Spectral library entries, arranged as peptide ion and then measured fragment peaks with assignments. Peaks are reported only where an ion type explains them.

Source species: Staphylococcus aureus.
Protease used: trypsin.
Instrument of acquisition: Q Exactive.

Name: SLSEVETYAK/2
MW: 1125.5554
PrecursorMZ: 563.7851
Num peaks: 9
173.13 189 a2
201.12 73 b2
217.08 48 internal-SE
482.26 94 y4
611.30 127 y5
710.37 351 y6
839.41 119 y7
908.43 83 y8-H2O
926.45 999 y8
Confidence: confident, 99%